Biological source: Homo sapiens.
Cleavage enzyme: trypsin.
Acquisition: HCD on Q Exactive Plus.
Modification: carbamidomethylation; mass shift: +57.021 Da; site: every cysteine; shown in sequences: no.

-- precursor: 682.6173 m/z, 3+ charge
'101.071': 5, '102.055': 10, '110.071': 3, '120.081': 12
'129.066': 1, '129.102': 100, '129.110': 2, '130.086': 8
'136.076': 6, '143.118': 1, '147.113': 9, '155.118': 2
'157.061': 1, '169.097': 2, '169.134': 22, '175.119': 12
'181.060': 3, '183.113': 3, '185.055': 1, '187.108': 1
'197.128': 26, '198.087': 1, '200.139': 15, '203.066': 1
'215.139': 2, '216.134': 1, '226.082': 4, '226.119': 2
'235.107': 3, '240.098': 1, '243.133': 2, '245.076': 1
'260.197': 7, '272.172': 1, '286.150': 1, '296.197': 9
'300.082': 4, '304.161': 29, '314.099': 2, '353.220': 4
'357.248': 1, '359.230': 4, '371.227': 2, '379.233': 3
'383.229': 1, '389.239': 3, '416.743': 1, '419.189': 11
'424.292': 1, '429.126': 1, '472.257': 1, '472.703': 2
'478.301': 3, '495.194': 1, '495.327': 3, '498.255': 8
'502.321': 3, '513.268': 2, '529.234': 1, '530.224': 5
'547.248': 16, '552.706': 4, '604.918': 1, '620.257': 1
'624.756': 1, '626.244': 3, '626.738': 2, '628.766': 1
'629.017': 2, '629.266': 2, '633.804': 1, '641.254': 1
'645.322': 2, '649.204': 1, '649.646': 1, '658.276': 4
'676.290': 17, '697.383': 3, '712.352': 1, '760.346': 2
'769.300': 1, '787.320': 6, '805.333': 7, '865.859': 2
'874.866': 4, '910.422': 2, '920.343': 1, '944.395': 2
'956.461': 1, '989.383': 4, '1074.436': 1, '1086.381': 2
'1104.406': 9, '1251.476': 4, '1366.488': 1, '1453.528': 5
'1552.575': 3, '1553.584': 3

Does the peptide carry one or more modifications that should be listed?
Modified: yes (phosphorylation on S10).

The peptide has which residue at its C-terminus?
Arginine, i.e. R.

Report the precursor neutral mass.
By the relation M = (m/z − 1.00728) × 3, M is 2044.830 Da.

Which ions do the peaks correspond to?
175.119 (y1), 304.161 (y2), 419.189 (y3), 547.248 (y4), 676.290 (y5), 805.333 (y6), 200.139 (b2), 495.327 (b5), 697.383 (b7), 286.150 (y2-H2O), 529.234 (y4-H2O), 530.224 (y4-NH3), 658.276 (y5-H2O), 787.320 (y6-H2O), 989.383 (y8-H3PO4), 495.194 (y8-H3PO4++), 1104.406 (y9-H3PO4), 552.706 (y9-H3PO4++), 1251.476 (y10-H3PO4), 626.244 (y10-H3PO4++), 1453.528 (y12-H3PO4), 874.866 (y15-H3PO4++), 183.113 (b2-NH3), 379.233 (b4-NH3), 478.301 (b5-NH3), 296.197 (internal PVV), 383.229 (internal PVVS), 424.292 (internal KPVV), 498.255 (internal PVVSD), 645.322 (internal PVVSDF), 101.071 (immonium Q), 102.055 (immonium E), 120.081 (immonium F)

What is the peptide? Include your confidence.
AKPVVSDFDS[Phospho]DEEQDER
Estimated confidence: 0.98

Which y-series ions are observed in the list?
y1, y2, y3, y4, y5 and y6.

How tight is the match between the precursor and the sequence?
Calculation gives m/z 682.6160, hence an error of +1.9 ppm.

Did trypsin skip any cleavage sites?
None were missed.